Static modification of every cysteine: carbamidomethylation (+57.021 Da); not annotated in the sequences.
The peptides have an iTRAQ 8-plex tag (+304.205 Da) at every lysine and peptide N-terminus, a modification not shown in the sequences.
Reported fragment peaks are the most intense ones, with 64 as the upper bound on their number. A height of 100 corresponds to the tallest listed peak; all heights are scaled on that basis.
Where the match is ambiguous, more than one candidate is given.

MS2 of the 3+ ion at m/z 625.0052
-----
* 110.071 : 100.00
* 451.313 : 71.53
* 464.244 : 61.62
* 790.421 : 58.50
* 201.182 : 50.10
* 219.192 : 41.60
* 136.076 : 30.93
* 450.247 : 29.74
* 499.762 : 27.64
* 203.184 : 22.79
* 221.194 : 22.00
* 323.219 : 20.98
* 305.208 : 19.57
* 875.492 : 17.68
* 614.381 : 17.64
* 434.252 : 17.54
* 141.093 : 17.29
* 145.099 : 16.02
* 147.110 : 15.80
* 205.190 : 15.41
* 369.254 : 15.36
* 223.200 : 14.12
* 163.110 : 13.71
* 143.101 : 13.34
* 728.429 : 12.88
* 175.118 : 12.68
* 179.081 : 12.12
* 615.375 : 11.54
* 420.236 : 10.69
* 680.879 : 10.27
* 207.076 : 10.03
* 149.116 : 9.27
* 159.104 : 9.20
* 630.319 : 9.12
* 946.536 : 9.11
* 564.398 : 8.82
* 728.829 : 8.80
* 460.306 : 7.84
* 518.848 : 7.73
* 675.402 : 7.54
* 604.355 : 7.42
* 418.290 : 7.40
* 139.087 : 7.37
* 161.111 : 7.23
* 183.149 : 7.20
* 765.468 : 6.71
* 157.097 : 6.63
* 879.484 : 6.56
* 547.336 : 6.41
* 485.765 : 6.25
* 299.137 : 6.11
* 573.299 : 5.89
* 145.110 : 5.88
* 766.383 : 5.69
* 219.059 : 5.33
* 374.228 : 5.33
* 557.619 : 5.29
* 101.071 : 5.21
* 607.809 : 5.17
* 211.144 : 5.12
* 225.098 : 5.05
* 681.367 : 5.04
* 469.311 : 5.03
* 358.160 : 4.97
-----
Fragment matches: 451.313 [y1], 614.381 [y2], 728.429 [y3], 875.492 [y4], 946.536 [y5], 434.252 [b1], 547.336 [b2], 604.355 [b3], 675.402 [b4], 790.421 [b5], 464.244 [b6^2], 499.762 [b7^2], 573.299 [b8^2], 630.319 [b9^2], 110.071 [H immonium], 136.076 [Y immonium]
Best candidate: ELGADHAFNYK
Match confidence: 95%
PTMs: only the fixed ones; Chemical formula: C71[13C]14H129N21[15N]2O24; Intensity explained: 45%; Backbone bonds with an ion: 10 of 10; Stretches of unproven order: none

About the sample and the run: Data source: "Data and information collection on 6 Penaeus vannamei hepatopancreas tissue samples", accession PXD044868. The sample was prepared from Penaeus vannamei. Cleavage enzyme: trypsin. Acquisition instrument: Q Exactive HF.